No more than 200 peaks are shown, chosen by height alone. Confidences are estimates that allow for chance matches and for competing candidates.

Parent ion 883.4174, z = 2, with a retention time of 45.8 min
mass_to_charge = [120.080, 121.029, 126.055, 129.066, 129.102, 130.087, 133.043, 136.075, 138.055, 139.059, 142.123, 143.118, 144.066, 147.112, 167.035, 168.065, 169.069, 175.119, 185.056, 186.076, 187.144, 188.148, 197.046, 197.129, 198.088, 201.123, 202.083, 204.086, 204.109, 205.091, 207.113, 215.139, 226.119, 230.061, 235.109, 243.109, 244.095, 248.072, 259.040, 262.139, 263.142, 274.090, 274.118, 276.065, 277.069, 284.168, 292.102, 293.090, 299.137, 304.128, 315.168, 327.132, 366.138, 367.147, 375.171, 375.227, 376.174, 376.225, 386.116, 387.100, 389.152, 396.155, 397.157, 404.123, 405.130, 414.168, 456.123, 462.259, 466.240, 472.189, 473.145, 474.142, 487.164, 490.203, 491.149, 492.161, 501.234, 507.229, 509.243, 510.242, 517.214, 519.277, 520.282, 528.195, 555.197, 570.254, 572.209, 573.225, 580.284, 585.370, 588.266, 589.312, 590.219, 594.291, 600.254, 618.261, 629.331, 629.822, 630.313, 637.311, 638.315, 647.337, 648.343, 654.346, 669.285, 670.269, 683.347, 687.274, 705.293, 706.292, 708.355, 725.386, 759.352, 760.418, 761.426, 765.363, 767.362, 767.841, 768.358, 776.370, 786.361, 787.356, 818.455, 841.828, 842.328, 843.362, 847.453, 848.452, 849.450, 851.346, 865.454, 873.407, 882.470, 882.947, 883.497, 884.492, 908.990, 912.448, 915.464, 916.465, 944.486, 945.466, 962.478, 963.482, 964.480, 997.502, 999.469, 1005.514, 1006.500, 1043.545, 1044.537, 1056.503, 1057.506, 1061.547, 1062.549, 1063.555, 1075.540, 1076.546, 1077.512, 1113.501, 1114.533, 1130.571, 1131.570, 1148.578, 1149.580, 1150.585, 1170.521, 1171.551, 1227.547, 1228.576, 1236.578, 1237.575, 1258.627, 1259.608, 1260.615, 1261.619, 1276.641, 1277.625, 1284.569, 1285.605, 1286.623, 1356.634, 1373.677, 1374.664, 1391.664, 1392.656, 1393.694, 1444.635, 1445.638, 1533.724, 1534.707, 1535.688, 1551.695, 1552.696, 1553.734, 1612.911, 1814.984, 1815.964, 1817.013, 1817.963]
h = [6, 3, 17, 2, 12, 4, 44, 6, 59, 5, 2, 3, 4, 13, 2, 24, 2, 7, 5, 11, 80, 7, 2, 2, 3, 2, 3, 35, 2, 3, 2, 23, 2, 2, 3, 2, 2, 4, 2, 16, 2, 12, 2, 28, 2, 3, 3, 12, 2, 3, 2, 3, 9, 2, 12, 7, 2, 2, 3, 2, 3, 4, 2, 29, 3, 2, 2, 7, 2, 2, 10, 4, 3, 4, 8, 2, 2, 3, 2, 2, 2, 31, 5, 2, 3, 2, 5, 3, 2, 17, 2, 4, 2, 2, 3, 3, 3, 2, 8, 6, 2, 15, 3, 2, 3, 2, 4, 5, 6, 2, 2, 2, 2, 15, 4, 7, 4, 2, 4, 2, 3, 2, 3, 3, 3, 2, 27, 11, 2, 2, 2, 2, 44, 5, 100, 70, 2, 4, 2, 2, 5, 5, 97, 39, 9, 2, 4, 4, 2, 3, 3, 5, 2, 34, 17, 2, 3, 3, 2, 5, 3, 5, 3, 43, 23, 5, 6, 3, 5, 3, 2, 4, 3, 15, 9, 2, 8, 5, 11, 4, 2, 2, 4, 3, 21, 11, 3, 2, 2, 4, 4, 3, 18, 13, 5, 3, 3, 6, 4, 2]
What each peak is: 147.112 is y1 +K; 262.139 is y2 +D; 375.227 is y3 +I; 462.259 is y4 +S; 519.277 is y5 +G; 647.337 is y6 +Q; 760.418 is y7 +L; 847.453 is y8 +S; 962.478 is y9 +N(deam); 1061.547 is y10 +V; 1148.578 is y11 +S; 1276.641 is y12 +Q; 1391.664 is y13 +D; 1551.695 is y14 +C(cam); 215.139 is b2 +TI; 375.171 is b3 +C(cam); 618.261 is b5 +DQ; 705.293 is b6 +S; 129.102 is y1-H2O; 130.087 is y1-NH3; 629.331 is y6-H2O; 630.313 is y6-NH3; 1043.545 is y10-H2O; 1130.571 is y11-H2O; 1258.627 is y12-H2O; 1259.608 is y12-NH3; 629.822 is y12-H2O++; 767.841 is y14-NH3++; 197.129 is b2-H2O; 472.189 is b4-H2O; 687.274 is b6-H2O; 187.144 is a2; 201.123 is SL internal; 244.095 is DQ internal; 248.072 is C(cam)D-CO internal; 276.065 is C(cam)D internal; 315.168 is QSV internal; 389.152 is IC(cam)D internal; 404.123 is C(cam)DQ internal; 133.043 is immonium C(cam); 188.148 is a2 13C; 263.142 is y2 13C; 277.069 is C(cam)D internal 13C; 376.174 is b3 13C; 520.282 is y5 13C; 648.343 is y6 13C; 706.292 is b6 13C; 761.426 is y7 13C; 848.452 is y8 13C; 849.450 is y8 13C2; 963.482 is y9 13C; 964.480 is y9 13C2; 1062.549 is y10 13C; 1063.555 is y10 13C2; 1131.570 is y11-H2O 13C; 1149.580 is y11 13C; 1150.585 is y11 13C2; 1260.615 is y12-NH3 13C; 1261.619 is y12-NH3 13C2; 1552.696 is y14 13C
Top hit: TIC(cam)DQSVN(deam)SLQGSIDK
Est. probability: 99%
Mods: carbamidomethylation on C3 and deamidation on N8; Formula: C71H120N20O30S; Share of listed intensity explained: 50%; Protein: Complement C3 (LOC127354389, A0A8C4HN87); Residues: 1136-1151; Order not shown by the fragments: T1-I2

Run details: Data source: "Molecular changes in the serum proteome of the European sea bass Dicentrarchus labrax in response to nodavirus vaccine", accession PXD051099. The sample material stems from Dicentrarchus labrax. Sample conditions: material: blood serum. Proteins were digested with trypsin. Instrument used: Orbitrap Exploris 480.